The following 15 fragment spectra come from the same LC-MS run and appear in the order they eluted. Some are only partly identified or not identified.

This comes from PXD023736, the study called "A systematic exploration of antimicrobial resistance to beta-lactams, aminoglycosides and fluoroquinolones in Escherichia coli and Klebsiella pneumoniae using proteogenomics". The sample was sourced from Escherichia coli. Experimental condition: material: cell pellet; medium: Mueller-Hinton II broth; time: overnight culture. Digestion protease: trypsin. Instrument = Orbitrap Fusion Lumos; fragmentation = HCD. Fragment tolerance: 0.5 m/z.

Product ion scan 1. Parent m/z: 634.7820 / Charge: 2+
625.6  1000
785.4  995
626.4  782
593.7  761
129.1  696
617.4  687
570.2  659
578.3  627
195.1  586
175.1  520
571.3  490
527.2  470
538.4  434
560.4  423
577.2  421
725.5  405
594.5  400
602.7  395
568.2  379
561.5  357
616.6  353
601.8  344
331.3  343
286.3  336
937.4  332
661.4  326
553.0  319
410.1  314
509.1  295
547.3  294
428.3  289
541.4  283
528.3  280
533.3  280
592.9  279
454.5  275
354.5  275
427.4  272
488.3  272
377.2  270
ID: QGGSDVM(+15.99)SNTTR
How sure: probable
Competing matches: none found
Mods: oxidation on M7
Calculated mass: 1267.5463 Da
What each peak is:
mz,ion
625.6,p-18^2+
578.3,y5
175.1,y1
725.5,y6
428.3,b5-17
533.3,y10-18^2+
354.5,y6-18^2+
427.4,b5-18
377.2,y3

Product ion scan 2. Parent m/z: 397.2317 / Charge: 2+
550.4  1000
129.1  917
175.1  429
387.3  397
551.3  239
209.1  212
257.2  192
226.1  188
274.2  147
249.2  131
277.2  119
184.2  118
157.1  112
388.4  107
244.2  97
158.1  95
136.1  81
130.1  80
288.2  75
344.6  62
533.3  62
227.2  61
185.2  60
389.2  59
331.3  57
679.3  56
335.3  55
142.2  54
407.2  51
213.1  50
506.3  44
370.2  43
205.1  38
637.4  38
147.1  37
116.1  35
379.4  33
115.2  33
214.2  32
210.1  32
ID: SSALFIR
How sure: possible
Competing matches: none found
What each peak is:
mz,ion
175.1,y1 or b2
157.1,b2-18 or y1-18
288.2,y2
331.3,a4
506.3,b5
147.1,a2

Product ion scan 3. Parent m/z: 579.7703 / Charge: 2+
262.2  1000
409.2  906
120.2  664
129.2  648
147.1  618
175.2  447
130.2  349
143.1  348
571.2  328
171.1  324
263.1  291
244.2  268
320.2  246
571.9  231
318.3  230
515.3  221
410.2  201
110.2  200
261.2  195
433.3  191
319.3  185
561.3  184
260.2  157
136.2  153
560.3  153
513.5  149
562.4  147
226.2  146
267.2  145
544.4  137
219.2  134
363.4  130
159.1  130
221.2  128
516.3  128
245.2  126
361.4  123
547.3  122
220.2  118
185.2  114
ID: RYYEGWER
How sure: probable
Competing matches: none found
Mods: none
Calculated mass: 1157.5254 Da
What each peak is:
mz,ion
129.2,a1
175.2,y1
571.2,p-18^2+
320.2,b2
136.2,imm. Y
159.1,imm. W
547.3,y4

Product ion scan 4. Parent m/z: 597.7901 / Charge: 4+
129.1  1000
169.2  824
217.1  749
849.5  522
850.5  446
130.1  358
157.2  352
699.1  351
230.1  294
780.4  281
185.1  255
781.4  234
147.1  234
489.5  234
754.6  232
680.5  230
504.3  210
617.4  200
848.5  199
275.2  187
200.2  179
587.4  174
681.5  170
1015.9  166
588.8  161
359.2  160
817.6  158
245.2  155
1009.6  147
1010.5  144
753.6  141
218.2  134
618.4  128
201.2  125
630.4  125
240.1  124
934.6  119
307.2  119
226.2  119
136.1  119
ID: IMNDENFQHGGTNIHYLEKK
How sure: probable
Competing matches: none found
Mods: none
Calculated mass: 2387.1328 Da
What each peak is:
mz,ion
129.1,y1-18
217.1,a2
699.1,y12^2+
147.1,y1
680.5,y5
275.2,y2
1015.9,y17^2+
359.2,b3
817.6,y6
245.2,b2
630.4,y11^2+
136.1,imm. Y

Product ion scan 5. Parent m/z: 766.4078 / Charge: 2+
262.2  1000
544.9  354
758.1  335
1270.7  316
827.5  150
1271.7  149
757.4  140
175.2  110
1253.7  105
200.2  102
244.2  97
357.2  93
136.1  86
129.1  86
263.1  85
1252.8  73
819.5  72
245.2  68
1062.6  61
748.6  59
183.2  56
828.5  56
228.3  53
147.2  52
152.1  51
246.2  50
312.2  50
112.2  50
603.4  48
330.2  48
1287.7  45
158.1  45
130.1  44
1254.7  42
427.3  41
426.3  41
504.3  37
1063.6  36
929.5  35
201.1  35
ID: QVTDLRSELLDSR
How sure: confident
Competing matches: none found
Mods: none
Calculated mass: 1530.8002 Da
What each peak is:
mz,ion
262.2,y2
544.9,y9^2+
1270.7,b11
1271.7,b11 isotope
757.4,p-18^2+
175.2,y1
1253.7,b11-17
200.2,a2
244.2,y2-18
357.2,b6^2+
1252.8,b11-18
819.5,y7
228.3,b2
312.2,b3-17
603.4,y5
1287.7,y11-17
158.1,y1-17
1254.7,b11-17 isotope
427.3,b4-17
426.3,b4-18
929.5,b8

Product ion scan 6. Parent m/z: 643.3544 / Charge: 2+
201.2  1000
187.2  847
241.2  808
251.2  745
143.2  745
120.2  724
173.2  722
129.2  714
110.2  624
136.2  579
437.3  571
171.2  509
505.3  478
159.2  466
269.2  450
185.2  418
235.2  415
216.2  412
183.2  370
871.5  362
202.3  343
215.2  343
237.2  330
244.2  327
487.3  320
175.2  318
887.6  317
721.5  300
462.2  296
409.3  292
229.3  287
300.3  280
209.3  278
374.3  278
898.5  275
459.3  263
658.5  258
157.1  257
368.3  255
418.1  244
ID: EVAVDDGILGGLK
How sure: probable
Competing matches: none found
Mods: none
Calculated mass: 1284.6925 Da
What each peak is:
mz,ion
201.2,a2
487.3,y5
887.6,y9
229.3,b2
300.3,b3 or y3-17
374.3,y4

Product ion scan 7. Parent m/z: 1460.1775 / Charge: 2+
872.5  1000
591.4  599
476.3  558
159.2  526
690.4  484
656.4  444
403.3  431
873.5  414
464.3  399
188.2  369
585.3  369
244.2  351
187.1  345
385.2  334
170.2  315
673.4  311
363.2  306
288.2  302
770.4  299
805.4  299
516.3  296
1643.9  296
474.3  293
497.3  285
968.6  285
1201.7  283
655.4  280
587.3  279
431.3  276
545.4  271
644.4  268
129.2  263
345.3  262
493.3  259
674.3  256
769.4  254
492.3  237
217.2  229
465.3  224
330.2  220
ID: SVTDVDSGESVSIPTEDISEPMFHQGR
How sure: probable
Competing matches: none found
Mods: none
Calculated mass: 2918.3240 Da
What each peak is:
mz,ion
872.5,y7
159.2,a2
403.3,b4
873.5,y7 isotope
187.1,b2
385.2,b4-18
288.2,b3
1643.9,y14
474.3,a5
497.3,y4
1201.7,y10
644.4,y5

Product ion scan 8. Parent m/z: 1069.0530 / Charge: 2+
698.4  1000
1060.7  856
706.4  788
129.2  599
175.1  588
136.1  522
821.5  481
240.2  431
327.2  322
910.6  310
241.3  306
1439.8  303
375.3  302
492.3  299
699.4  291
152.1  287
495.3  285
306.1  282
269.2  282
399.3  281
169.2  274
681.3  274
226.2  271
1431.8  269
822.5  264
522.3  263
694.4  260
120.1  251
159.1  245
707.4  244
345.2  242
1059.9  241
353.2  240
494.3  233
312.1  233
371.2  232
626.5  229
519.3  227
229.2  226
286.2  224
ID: REIPSDIVYQDDLVTAFR
How sure: probable
Competing matches: none found
Mods: none
Calculated mass: 2136.0851 Da
What each peak is:
mz,ion
698.4,b6
706.4,y6
129.2,a1
175.1,y1
136.1,imm. Y
821.5,y7
910.6,b8
1439.8,y12
375.3,y3-18
699.4,b6 isotope
269.2,b2-17
399.3,b3
681.3,b6-17
1431.8,b12
822.5,y7 isotope
120.1,imm. F
707.4,y6 isotope
1059.9,p-18^2+
494.3,y4
371.2,a3
286.2,b2

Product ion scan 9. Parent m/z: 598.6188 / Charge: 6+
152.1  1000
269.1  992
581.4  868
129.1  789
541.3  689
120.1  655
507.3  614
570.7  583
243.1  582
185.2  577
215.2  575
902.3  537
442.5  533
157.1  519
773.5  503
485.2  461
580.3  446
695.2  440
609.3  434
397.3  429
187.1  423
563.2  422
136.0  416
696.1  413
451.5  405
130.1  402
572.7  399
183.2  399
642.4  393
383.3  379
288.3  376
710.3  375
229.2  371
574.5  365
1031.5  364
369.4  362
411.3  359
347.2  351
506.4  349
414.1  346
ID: MHQFDKVEMVQIVRPEDSMAALEEMTGHAEK
How sure: probable
Competing matches: none found
Mods: none
Calculated mass: 3585.6724 Da
What each peak is:
mz,ion
269.1,b2
129.1,y1-18
541.3,y5
120.1,imm. F
902.3,y8
773.5,y7
397.3,b3
642.4,y6
1031.5,y9
347.2,y3

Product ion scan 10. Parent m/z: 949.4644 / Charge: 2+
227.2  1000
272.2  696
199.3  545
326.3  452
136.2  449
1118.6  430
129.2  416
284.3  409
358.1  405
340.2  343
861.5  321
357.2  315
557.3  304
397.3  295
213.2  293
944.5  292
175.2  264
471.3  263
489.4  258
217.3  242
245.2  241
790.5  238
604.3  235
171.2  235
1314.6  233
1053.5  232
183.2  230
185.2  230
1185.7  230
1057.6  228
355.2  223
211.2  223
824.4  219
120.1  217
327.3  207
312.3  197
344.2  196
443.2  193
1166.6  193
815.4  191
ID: GIDALVVIGGDGSYM(+15.99)GAMR
How sure: unlikely
Competing matches: GIDALVVIGGDGSYMGAM(+15.99)R (unlikely); EVKINEEFQDYAWVK (unlikely)
What each peak is under the best match:
mz,ion
136.2,imm. Y
357.2,b4
175.2,y1
171.2,b2

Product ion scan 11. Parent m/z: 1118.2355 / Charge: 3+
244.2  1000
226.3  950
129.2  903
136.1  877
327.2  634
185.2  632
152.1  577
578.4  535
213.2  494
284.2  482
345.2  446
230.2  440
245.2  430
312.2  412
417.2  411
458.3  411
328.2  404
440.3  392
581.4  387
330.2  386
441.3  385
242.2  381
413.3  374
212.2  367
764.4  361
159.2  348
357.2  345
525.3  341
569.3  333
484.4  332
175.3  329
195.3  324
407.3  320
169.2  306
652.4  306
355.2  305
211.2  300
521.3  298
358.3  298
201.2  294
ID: QTDLQTYLTANTPKPLLEGQVNYWGNYPK
How sure: probable
Competing matches: none found
Mods: none
Calculated mass: 3351.6776 Da
What each peak is:
mz,ion
244.2,y2
129.2,y1-18
136.1,imm. Y
578.4,y5
345.2,b3
230.2,b2
458.3,b4
764.4,y6
159.2,imm. W
407.3,y3
521.3,y4

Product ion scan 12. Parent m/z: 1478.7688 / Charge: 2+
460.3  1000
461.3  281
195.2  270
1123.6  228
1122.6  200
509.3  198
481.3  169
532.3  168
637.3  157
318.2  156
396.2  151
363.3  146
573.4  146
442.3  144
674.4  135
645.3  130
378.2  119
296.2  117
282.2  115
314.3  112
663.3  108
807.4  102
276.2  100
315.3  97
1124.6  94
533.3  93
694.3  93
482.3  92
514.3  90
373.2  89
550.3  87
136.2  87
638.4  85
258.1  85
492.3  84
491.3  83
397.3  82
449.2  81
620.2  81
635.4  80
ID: GHSNIQGLTDLGLLSQSLPGYMTLPSEK
How sure: probable
Competing matches: none found
Mods: none
Calculated mass: 2955.5012 Da
What each peak is:
mz,ion
460.3,y4
461.3,y4 isotope
195.2,b2
1122.6,y10
509.3,b5
481.3,a5
637.3,b6
396.2,b4
363.3,y3
573.4,y5
442.3,y4-18
674.4,y6
378.2,b4-18
282.2,b3
807.4,b8
276.2,y2
694.3,b7
136.2,imm. Y
638.4,b6 isotope
258.1,y2-18
492.3,b5-17
491.3,b5-18
620.2,b6-17

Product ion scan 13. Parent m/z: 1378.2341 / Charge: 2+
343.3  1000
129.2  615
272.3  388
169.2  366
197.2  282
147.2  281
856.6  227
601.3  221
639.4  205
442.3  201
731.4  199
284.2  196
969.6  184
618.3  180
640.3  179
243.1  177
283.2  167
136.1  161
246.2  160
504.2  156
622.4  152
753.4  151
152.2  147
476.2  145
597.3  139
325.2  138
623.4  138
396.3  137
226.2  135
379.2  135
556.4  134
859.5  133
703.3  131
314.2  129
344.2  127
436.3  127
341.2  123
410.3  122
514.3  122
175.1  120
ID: GQKPGEGYNIQQMLEILTAQNVPVK
How sure: probable
Competing matches: none found
Mods: none
Calculated mass: 2754.4375 Da
What each peak is:
mz,ion
343.3,y3
129.2,y1-18
169.2,b2-17
147.2,y1
856.6,y8
442.3,y4
969.6,y9
136.1,imm. Y
246.2,y2
597.3,b6
325.2,y3-18
556.4,y5
314.2,b3

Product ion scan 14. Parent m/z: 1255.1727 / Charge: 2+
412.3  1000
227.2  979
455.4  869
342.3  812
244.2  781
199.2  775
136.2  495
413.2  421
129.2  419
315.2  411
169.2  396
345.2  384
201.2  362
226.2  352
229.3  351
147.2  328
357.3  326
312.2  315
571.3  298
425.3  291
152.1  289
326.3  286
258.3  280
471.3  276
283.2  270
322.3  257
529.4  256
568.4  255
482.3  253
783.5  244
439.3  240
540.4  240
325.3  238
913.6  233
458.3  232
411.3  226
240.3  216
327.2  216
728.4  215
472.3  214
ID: LLIDIC(+57.02)GGEAGPVIDITNEATLPK
How sure: probable
Competing matches: none found
Mods: carbamidomethylation on C6
Calculated mass: 2508.3145 Da
What each peak is:
mz,ion
227.2,b2
455.4,b4
244.2,y2
199.2,a2
129.2,y1-18
226.2,y2-18
147.2,y1
357.3,y3
312.2,a3
322.3,b3-18
529.4,y5
568.4,b5
540.4,a5
458.3,y4
728.4,b6

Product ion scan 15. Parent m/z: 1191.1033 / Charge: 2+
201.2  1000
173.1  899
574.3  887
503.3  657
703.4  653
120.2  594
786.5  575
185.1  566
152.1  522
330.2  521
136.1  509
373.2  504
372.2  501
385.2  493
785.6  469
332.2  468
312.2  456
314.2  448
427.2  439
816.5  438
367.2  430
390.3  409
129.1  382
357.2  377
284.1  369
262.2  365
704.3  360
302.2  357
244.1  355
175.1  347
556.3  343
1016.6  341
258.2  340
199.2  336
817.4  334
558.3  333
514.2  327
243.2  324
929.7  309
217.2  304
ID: TVTTFSELELDESLLEALQDK
How sure: confident
Competing matches: none found
Mods: none
Calculated mass: 2380.1897 Da
What each peak is:
mz,ion
201.2,b2
173.1,a2
574.3,y5
503.3,y4
703.4,y6
120.2,imm. F
385.2,b4-18
816.5,y7
390.3,y3
129.1,y1-18
262.2,y2
704.3,y6 isotope
302.2,b3
1016.6,y9
929.7,y8